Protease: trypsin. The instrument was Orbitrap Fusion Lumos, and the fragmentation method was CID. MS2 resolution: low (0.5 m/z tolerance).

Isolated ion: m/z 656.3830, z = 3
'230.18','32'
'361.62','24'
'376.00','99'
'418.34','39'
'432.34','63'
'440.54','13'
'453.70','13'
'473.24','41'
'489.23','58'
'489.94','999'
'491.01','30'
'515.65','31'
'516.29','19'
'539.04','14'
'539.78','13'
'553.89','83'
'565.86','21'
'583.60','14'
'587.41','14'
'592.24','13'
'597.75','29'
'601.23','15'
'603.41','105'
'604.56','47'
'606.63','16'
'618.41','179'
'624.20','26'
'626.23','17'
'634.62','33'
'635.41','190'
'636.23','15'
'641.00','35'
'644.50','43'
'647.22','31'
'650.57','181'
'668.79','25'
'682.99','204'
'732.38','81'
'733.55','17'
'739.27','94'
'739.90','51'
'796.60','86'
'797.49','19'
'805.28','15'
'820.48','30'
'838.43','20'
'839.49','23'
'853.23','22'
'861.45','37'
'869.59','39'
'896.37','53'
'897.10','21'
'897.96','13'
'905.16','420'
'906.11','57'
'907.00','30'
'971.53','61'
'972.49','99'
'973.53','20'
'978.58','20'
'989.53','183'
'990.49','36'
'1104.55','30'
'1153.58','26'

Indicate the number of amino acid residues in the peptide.
Number of residues: 10.

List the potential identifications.
[+229.1629]-K[+229.1629]YIDQEELNK[+229.1629] (prob. 0.99)

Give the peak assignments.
[(376.00, "b2++ or y1"), (432.34, "b3++"), (473.24, "y2-NH3"), (489.94, "b4++"), (553.89, "b5++"), (603.41, "y3"), (604.56, "y3 M+1"), (618.41, "b6++"), (650.57, "parent-H2O+++"), (682.99, "b7++"), (732.38, "y4"), (733.55, "y4 M+1"), (739.27, "b8++"), (796.60, "b9++"), (861.45, "y5"), (971.53, "y6-H2O"), (972.49, "y6-NH3"), (973.53, "y6-NH3 M+1"), (989.53, "y6"), (990.49, "y6 M+1"), (1104.55, "y7")]

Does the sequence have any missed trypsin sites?
1, located after K1.

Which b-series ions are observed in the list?
b3, b4, b5, b6, b7, b8 and b9.

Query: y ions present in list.
y3, y4, y5, y6 and y7.